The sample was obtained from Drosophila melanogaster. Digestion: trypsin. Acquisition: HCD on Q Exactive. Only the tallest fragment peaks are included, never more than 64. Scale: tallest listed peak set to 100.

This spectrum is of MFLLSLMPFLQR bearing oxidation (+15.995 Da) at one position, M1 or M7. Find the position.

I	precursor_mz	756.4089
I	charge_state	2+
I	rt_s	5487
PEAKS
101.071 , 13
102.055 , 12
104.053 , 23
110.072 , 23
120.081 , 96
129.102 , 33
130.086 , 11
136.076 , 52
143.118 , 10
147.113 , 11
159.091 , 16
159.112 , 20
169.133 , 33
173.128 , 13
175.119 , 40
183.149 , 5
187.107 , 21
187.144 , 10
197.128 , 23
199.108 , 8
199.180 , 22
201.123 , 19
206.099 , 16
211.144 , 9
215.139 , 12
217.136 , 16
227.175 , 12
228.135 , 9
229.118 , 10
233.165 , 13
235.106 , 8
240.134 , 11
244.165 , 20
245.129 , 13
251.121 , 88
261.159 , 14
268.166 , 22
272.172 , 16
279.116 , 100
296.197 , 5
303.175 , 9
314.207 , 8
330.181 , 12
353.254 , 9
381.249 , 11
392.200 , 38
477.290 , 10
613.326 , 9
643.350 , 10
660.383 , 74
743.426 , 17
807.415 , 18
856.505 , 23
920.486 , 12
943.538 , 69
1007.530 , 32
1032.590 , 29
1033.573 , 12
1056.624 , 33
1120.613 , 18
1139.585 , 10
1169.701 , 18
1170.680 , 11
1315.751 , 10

It sits on M7: MFLLSLM[Oxidation]PFLQR. The site that agrees with b2 at 279.116, b3 at 392.200 and y8 at 1007.530 is M7 and not M1.

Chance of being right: 99%
Fragment ions: 101.071 [imm. Q], 104.053 [imm. M], 120.081 [imm. F], 175.119 [y1], 251.121 [a2], 279.116 [b2], 296.197 [internal LLS-H2O], 303.175 [y2], 314.207 [internal LLS], 392.200 [b3], 643.350 [y5-NH3], 660.383 [y5], 807.415 [y6], 856.505 [y7-CH4SO], 920.486 [y7], 943.538 [y8-CH4SO], 1007.530 [y8], 1120.613 [y9], 1169.701 [y10-CH4SO]